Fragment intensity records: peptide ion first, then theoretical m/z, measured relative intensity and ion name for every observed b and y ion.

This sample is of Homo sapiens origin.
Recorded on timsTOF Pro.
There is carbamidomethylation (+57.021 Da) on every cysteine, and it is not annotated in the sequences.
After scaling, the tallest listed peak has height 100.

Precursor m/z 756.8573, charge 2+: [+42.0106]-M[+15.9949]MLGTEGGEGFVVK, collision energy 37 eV
pico 190.053 intens. 83 [b1]
pico 246.181 intens. 34 [y2]
pico 321.094 intens. 37 [b2]
pico 345.250 intens. 41 [y3]
pico 434.178 intens. 31 [b3]
pico 491.199 intens. 61 [b4]
pico 492.318 intens. 50 [y4]
pico 549.340 intens. 34 [y5]
pico 592.247 intens. 21 [b5]
pico 678.382 intens. 35 [y6]
pico 721.290 intens. 25 [b6]
pico 735.404 intens. 23 [y7]
pico 778.311 intens. 37 [b7]
pico 792.425 intens. 57 [y8]
pico 921.468 intens. 26 [y9]
pico 1022.515 intens. 38 [y10]
pico 1079.537 intens. 100 [y11]
pico 1168.465 intens. 37 [b11]
pico 1192.621 intens. 29 [y12]
pico 1323.661 intens. 10 [y13]

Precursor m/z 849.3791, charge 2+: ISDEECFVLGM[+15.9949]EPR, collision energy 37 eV
pico 272.172 intens. 24 [y2]
pico 316.150 intens. 16 [b3]
pico 401.214 intens. 25 [y3]
pico 445.193 intens. 15 [b4]
pico 548.250 intens. 4 [y4]
pico 574.235 intens. 46 [b5]
pico 605.271 intens. 100 [y5]
pico 718.355 intens. 31 [y6]
pico 734.266 intens. 30 [b6]
pico 817.424 intens. 32 [y7]
pico 881.335 intens. 11 [b7]
pico 964.492 intens. 24 [y8]
pico 980.403 intens. 16 [b8]
pico 1093.487 intens. 10 [b9]
pico 1124.523 intens. 16 [y9]
pico 1253.565 intens. 13 [y10]
pico 1584.667 intens. 16 [y13]

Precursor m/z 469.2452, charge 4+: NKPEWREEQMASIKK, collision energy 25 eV
pico 243.145 intens. 33 [b2]
pico 275.208 intens. 34 [y2]
pico 388.292 intens. 100 [y3]
pico 475.324 intens. 73 [y4]
pico 546.361 intens. 38 [y5]
pico 599.286 intens. 95 [b9++]
pico 677.401 intens. 38 [y6]
pico 800.383 intens. 7 [b13++]
pico 805.460 intens. 42 [y7]
pico 811.421 intens. 52 [b6]

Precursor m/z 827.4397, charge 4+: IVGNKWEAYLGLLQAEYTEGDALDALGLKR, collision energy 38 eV
pico 213.160 intens. 6 [b2]
pico 270.181 intens. 8 [b3]
pico 293.705 intens. 4 [y5++]
pico 303.214 intens. 10 [y2]
pico 329.224 intens. 7 [y6++]
pico 384.224 intens. 5 [b4]
pico 386.737 intens. 5 [y7++]
pico 414.224 intens. 2 [b7++]
pico 416.298 intens. 7 [y3]
pico 443.279 intens. 9 [y8++]
pico 449.743 intens. 14 [b8++]
pico 473.319 intens. 60 [y4]
pico 478.798 intens. 6 [y9++]
pico 512.319 intens. 4 [b5]
pico 531.274 intens. 15 [b9++]
pico 536.311 intens. 7 [y10++]
pico 564.822 intens. 14 [y11++]
pico 586.404 intens. 20 [y5]
pico 587.816 intens. 14 [b10++]
pico 616.327 intens. 55 [b11++]
pico 629.344 intens. 10 [y12++]
pico 657.441 intens. 66 [y6]
pico 672.869 intens. 21 [b12++]
pico 679.867 intens. 53 [y13++]
pico 698.398 intens. 14 [b6]
pico 729.411 intens. 12 [b13++]
pico 761.399 intens. 50 [y14++]
pico 772.468 intens. 68 [y7]
pico 793.440 intens. 8 [b14++]
pico 825.920 intens. 72 [y15++]
pico 827.441 intens. 21 [b7]
pico 828.959 intens. 14 [b15++]
pico 861.439 intens. 100 [y16++]
pico 885.552 intens. 35 [y8]
pico 893.480 intens. 5 [b16++]
pico 898.478 intens. 45 [b8]
pico 925.468 intens. 52 [y17++]
pico 956.589 intens. 34 [y9]
pico 975.012 intens. 3 [b17++]
pico 982.010 intens. 38 [y18++]
pico 1025.536 intens. 2 [b18++]
pico 1038.552 intens. 12 [y19++]
pico 1061.542 intens. 35 [b9]
pico 1067.063 intens. 27 [y20++]
pico 1071.616 intens. 14 [y10]
pico 1118.568 intens. 11 [b20++]
pico 1123.605 intens. 13 [y21++]
pico 1128.637 intens. 35 [y11]
pico 1174.625 intens. 12 [b10]
pico 1205.137 intens. 4 [y22++]
pico 1211.600 intens. 2 [b22++]
pico 1231.647 intens. 35 [b11]
pico 1240.655 intens. 1 [y23++]
pico 1257.680 intens. 20 [y12]
pico 1305.177 intens. 2 [y24++]
pico 1344.731 intens. 18 [b12]
pico 1358.727 intens. 23 [y13]
pico 1398.216 intens. 1 [y25++]
pico 1417.716 intens. 3 [b26++]
pico 1457.815 intens. 3 [b13]
pico 1521.791 intens. 4 [y14]
pico 1585.874 intens. 2 [b14]
pico 1650.833 intens. 2 [y15]
pico 1656.911 intens. 2 [b15]

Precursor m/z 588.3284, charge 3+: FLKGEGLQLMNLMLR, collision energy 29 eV
pico 261.160 intens. 49 [b2]
pico 288.203 intens. 53 [y2]
pico 323.689 intens. 6 [y5++]
pico 373.216 intens. 42 [b7++]
pico 389.209 intens. 64 [y6++]
pico 389.255 intens. 36 [b3]
pico 419.243 intens. 33 [y3]
pico 437.245 intens. 50 [b8++]
pico 446.276 intens. 47 [b4]
pico 493.787 intens. 72 [b9++]
pico 532.328 intens. 100 [y4]
pico 632.340 intens. 62 [b6]
pico 646.370 intens. 90 [y5]
pico 745.424 intens. 63 [b7]
pico 751.913 intens. 42 [y13++]
pico 777.411 intens. 45 [y6]
pico 873.483 intens. 65 [b8]
pico 890.495 intens. 61 [y7]
pico 986.567 intens. 46 [b9]
pico 1018.554 intens. 6 [y8]
pico 1117.607 intens. 45 [b10]

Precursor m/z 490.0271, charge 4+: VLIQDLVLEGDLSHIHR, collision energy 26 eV
pico 425.262 intens. 29 [y3]
pico 454.302 intens. 94 [b4]
pico 467.746 intens. 75 [y8++]
pico 532.268 intens. 100 [y9++]
pico 562.321 intens. 55 [y4]
pico 569.329 intens. 90 [b5]
pico 588.810 intens. 72 [y10++]
pico 638.344 intens. 54 [y11++]
pico 649.353 intens. 43 [y5]
pico 682.413 intens. 47 [b6]
pico 752.399 intens. 78 [y13++]
pico 762.437 intens. 93 [y6]
pico 781.482 intens. 17 [b7]
pico 934.485 intens. 10 [y8]
pico 1063.528 intens. 19 [y9]

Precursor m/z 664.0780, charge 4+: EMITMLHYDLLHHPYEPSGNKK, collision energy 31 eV
pico 261.090 intens. 41 [b2]
pico 275.208 intens. 4 [y2]
pico 315.682 intens. 42 [y6++]
pico 389.251 intens. 39 [y3]
pico 446.272 intens. 15 [y4]
pico 461.735 intens. 19 [y8++]
pico 475.222 intens. 30 [b4]
pico 510.261 intens. 48 [y9++]
pico 533.304 intens. 37 [y5]
pico 578.791 intens. 40 [y10++]
pico 630.357 intens. 100 [y6]
pico 647.320 intens. 21 [y11++]
pico 703.862 intens. 29 [y12++]
pico 759.400 intens. 29 [y7]
pico 760.404 intens. 57 [y13++]
pico 817.918 intens. 44 [y14++]
pico 899.450 intens. 23 [y15++]
pico 922.463 intens. 38 [y8]
pico 967.979 intens. 76 [y16++]
pico 1019.516 intens. 51 [y9]
pico 1024.521 intens. 35 [y17++]
pico 1090.041 intens. 42 [y18++]

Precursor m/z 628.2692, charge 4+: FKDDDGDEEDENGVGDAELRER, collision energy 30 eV
pico 287.177 intens. 100 [y4++]
pico 304.162 intens. 44 [y2]
pico 387.217 intens. 69 [y6++]
pico 391.198 intens. 35 [b3]
pico 461.675 intens. 85 [b8++]
pico 473.241 intens. 93 [y8++]
pico 506.225 intens. 44 [b4]
pico 522.775 intens. 62 [y9++]
pico 526.196 intens. 62 [b9++]
pico 551.286 intens. 68 [y10++]
pico 573.347 intens. 44 [y4]
pico 608.307 intens. 88 [y11++]
pico 621.251 intens. 42 [b5]
pico 648.231 intens. 59 [b11++]
pico 672.829 intens. 90 [y12++]
pico 678.273 intens. 22 [b6]
pico 702.389 intens. 39 [y5]
pico 730.342 intens. 84 [y13++]
pico 793.300 intens. 6 [b7]
pico 794.864 intens. 71 [y14++]
pico 859.385 intens. 44 [y15++]
pico 922.342 intens. 49 [b8]
pico 945.409 intens. 88 [y17++]
pico 945.475 intens. 26 [y8]
pico 1051.385 intens. 16 [b9]
pico 1166.412 intens. 38 [b10]
pico 1295.455 intens. 54 [b11]